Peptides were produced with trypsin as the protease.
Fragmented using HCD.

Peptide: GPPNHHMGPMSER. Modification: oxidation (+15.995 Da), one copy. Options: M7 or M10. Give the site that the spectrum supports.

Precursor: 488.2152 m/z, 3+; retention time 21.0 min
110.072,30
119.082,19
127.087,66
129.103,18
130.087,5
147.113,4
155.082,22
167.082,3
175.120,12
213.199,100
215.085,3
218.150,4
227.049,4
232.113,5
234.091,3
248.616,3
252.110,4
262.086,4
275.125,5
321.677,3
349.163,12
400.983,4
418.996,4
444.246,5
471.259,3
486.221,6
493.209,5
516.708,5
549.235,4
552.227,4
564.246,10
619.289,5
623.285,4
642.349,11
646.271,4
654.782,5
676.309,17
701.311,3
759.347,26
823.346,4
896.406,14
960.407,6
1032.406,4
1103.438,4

y5 at 619.289 and y6 at 676.309 can be matched with the modification on M7, but not with it on M10. Modification site M7, peptide GPPNHHM[Oxidation]GPMSER.

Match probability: 0.99
Annotated peaks: imm. H 110.07, a2 127.09, b2 155.08, y1 175.12, PNH internal 349.16, PNHH internal 486.22, y9++ 549.24, y5 619.29, y11-NH3++ 646.27, y11++ 654.78, y6 676.31, y7-CH4SO 759.35, y7 823.35, y8-CH4SO 896.41, y8 960.41
Likely also present: TC[Carbamidomethyl]VADESHAGC[Carbamidomethyl]EK (3+, m/z 488.53): y1 147.11, b2 262.09, y4 493.21, y5 564.25, y9 1032.41, y10 1103.44